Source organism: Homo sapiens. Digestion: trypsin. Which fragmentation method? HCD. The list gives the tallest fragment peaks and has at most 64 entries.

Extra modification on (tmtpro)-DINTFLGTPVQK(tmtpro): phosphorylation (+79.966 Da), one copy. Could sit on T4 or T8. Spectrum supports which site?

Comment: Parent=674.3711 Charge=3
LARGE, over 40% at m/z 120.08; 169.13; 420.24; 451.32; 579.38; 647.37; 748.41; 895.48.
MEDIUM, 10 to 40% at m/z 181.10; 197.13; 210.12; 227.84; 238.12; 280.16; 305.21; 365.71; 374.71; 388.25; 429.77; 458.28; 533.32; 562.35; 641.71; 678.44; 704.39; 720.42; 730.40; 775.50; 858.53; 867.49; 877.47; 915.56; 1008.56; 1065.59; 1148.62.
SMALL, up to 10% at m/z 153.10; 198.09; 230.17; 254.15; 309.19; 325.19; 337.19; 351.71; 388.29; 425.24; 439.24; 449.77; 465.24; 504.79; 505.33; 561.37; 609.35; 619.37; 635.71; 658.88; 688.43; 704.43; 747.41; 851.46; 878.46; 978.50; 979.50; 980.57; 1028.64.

For b4 at 748.41, b5 at 895.48 and b6 at 1008.56, T8 gives a match and placement on T4 gives none. (tmtpro)-DINTFLGT(ph)PVQK(tmtpro), modified at T8.

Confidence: almost certain
Labelled peaks: 120.08 -> Imm-F; 169.13 -> internal-PV-CO; 197.13 -> internal-PV; 305.21 -> cleaved tag; 325.19 -> internal-PVQ; 388.25 -> y4(2+); 420.24 -> b1; 429.77 -> y5-H3PO4(2+); 451.32 -> y1; 458.28 -> y6-H3PO4(2+); 505.33 -> a2; 533.32 -> b2; 561.37 -> y2-H2O; 562.35 -> y2-NH3; 579.38 -> y2; 619.37 -> a3; 641.71 -> precursor-H3PO4(3+); 647.37 -> b3; 678.44 -> y3; 720.42 -> a4; 730.40 -> b4-H2O; 748.41 -> b4; 775.50 -> y4; 858.53 -> y5-H3PO4; 867.49 -> a5; 877.47 -> b5-H2O; 878.46 -> b5-NH3; 895.48 -> b5; 915.56 -> y6-H3PO4; 980.57 -> a6; 1008.56 -> b6; 1028.64 -> y7-H3PO4; 1065.59 -> b7; 1148.62 -> b8-H3PO4